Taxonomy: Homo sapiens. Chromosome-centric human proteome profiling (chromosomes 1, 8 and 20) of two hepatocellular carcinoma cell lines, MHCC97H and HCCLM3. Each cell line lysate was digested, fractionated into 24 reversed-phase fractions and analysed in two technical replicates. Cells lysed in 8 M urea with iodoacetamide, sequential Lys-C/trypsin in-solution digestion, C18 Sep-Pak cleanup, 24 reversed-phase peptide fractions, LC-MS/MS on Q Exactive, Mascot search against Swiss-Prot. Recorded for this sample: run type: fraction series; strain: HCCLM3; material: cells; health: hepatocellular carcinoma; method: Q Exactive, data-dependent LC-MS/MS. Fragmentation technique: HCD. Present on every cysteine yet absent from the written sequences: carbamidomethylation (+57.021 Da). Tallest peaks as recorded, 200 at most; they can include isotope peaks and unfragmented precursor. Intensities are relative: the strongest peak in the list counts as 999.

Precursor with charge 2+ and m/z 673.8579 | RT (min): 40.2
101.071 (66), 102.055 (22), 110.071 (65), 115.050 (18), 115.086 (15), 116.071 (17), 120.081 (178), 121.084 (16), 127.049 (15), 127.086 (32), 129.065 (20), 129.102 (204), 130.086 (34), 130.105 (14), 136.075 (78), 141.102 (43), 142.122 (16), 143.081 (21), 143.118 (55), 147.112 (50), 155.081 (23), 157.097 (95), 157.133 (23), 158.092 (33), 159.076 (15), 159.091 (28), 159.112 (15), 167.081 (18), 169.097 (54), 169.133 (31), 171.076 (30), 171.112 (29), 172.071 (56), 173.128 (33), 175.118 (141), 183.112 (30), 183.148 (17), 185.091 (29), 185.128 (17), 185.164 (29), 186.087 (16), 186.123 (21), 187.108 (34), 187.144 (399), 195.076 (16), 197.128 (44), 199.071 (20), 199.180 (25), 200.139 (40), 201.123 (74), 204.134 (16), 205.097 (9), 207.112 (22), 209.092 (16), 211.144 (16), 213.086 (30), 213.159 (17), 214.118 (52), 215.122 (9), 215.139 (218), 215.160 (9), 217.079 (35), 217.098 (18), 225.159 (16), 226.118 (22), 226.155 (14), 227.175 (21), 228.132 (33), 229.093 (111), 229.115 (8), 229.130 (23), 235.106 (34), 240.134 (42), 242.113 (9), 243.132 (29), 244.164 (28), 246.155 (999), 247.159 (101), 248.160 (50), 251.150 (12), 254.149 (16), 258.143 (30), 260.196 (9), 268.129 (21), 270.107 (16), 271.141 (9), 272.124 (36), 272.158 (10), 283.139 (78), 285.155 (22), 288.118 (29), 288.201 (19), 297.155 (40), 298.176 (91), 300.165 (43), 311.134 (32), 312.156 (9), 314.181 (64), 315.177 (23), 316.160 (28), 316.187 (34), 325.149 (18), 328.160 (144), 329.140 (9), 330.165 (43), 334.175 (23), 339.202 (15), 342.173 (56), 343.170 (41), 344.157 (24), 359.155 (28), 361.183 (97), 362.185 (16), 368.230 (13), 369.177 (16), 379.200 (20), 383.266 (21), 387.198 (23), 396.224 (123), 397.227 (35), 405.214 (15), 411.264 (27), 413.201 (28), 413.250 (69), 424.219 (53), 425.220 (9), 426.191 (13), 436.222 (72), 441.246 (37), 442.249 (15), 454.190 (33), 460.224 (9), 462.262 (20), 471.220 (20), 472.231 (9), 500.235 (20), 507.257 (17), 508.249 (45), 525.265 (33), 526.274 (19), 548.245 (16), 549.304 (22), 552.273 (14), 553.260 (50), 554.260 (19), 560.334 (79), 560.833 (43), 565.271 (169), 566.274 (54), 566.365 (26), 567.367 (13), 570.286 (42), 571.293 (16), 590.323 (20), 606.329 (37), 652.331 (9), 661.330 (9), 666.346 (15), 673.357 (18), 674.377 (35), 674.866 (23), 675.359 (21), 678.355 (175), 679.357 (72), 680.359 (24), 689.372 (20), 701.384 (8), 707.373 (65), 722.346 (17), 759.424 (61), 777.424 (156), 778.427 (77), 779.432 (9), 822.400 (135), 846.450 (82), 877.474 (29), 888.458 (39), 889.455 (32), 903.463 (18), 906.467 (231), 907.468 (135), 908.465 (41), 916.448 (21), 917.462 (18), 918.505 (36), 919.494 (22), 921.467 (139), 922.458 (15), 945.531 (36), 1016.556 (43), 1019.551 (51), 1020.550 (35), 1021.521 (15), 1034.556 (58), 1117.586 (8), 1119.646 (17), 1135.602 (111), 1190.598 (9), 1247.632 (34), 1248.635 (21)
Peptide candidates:
1) VGGNIEVLGFN[+0.9840]AR - 0.99
Error: +1.7 ppm | Share of listed intensity explained: 52% | Bonds covered: 12 of 12 | Stretches of unproven order: none
Annotated peaks:
102.055: imm. E
115.050: GG internal
120.081: imm. F
121.084: imm. F isotope
129.102: a2
130.105: a2 isotope
143.118: LG-CO internal
157.097: b2
158.092: y1-NH3
171.112: LG internal
172.071: GN internal
175.118: y1
185.164: VL-CO internal
186.123: a3
200.139: NI-CO internal
205.097: GF internal
213.159: VL internal
214.118: b3
215.122: b3 isotope
215.139: IE-CO internal
228.132: NI internal
229.093: GGN internal
229.130: y2-NH3
243.132: IE internal
246.155: y2
247.159: y2 isotope
285.155: GNI internal
300.165: a4
311.134: b4-NH3
328.160: b4
342.173: GGNI internal
343.170: y3-H2O
344.157: y3-NH3
361.183: y3
362.185: y3 isotope
413.250: a5
424.219: b5-NH3
425.220: b5-NH3 isotope
441.246: b5
442.249: b5 isotope
508.249: y4
548.245: y5-NH3
552.273: b6-H2O
553.260: b6-NH3
554.260: b6-NH3 isotope
565.271: y5
566.274: y5 isotope
570.286: b6
571.293: b6 isotope
652.331: b7-NH3
661.330: y6-NH3
678.355: y6
679.357: y6 isotope
680.359: y6 2nd isotope
777.424: y7
778.427: y7 isotope
779.432: y7 2nd isotope
888.458: y8-H2O
889.455: y8-H2O isotope
906.467: y8
907.468: y8 isotope
908.465: y8 2nd isotope
1019.551: y9
1020.550: y9 isotope
1247.632: y12
1248.635: y12 isotope